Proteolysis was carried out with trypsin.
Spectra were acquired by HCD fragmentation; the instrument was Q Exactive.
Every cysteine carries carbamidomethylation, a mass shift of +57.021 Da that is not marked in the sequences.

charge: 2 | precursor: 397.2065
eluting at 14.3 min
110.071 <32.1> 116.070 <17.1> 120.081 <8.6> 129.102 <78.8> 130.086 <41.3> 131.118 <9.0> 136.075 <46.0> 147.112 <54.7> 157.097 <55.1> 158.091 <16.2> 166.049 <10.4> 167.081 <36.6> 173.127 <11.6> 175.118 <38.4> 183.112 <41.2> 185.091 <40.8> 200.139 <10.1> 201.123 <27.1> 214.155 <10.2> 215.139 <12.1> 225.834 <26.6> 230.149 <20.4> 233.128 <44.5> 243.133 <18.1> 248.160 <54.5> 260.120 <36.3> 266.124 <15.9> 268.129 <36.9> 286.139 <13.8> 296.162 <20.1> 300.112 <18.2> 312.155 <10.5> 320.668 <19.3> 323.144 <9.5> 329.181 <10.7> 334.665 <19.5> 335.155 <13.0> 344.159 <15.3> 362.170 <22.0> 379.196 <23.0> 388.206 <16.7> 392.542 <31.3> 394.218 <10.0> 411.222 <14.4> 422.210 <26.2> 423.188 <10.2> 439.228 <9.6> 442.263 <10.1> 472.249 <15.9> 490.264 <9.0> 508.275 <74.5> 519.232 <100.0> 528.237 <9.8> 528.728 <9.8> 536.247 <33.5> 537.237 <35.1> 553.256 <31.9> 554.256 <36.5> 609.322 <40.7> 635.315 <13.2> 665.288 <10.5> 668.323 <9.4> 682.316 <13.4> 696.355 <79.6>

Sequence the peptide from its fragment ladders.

Since the precursor at m/z 397.2065 has charge 2+, its neutral mass is 792.398 Da.

y ladder (C-terminus first), start = water + proton (19.018):
y1 147.112: +128.094 = K
y2 248.160: +101.048 = T
y3 411.222: +163.062 = Y
y4 508.275: +97.053 = P
y5 609.322: +101.047 = T
y6 696.355: +87.033 = S
From the end of the y ladder to the whole peptide (MH+): 97.05 = P

b ions, from the N-terminus, starting at a proton (1.007):
b2 185.091: +184.084 = a gap that may be P + S (this step gives no order)
b3 286.139: +101.048 = T

Assigned peptide PSTPYTK, theoretical mass 792.402 Da.

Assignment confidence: near certain, 99%
Annotation:
| m/z | ion |
|---|---|
| 696.355 | y6+ |
| 129.102 | y1-H2O+ |
| 508.275 | y4+ |
| 157.097 | a2+ |
| 147.112 | y1+ |
| 248.160 | y2+ |
| 136.075 | Y immonium |
| 130.086 | y1-NH3+ |
| 185.091 | b2+ |
| 609.322 | y5+ |
| 268.129 | b3-H2O+ |
| 167.081 | b2-H2O+ |
| 362.170 | internal TPY |
| 230.149 | y2-H2O+ |
| 296.162 | y5-H2O++ |
| 388.206 | precursor-H2O++ |
| 344.159 | internal TPY-H2O |
| 411.222 | y3+ |
| 286.139 | b3+ |
| 490.264 | y4-H2O+ |